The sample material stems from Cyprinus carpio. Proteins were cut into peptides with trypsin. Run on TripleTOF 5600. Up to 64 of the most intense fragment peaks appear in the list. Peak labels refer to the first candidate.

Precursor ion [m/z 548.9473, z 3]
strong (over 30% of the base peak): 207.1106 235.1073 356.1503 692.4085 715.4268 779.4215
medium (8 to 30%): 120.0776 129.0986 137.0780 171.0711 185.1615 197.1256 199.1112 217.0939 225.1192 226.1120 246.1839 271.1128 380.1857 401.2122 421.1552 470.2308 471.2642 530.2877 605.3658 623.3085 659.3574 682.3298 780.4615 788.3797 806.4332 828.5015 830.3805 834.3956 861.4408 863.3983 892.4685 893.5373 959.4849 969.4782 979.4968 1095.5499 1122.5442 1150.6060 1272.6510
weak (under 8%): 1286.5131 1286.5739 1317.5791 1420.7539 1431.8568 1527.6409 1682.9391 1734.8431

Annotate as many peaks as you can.
a2 at 207.11, b2-18 at 217.09, b2 at 235.11, y2 at 246.18, y5 at 605.37, y6 at 692.41, y7 at 779.42, y10 at 1150.61, b11 at 1286.57

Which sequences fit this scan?
1. SFYPEEISSM[Oxidation]VLVK (99%)

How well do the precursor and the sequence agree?
The calculated value is m/z 548.9445, and the resulting error is +5.1 ppm.

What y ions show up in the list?
y2, y5, y6, y7 and y10.

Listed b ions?
b2 and b11.

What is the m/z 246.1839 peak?
Ion y2 is the peak at m/z 246.1839: the last 2 residues (VK), charge 1+.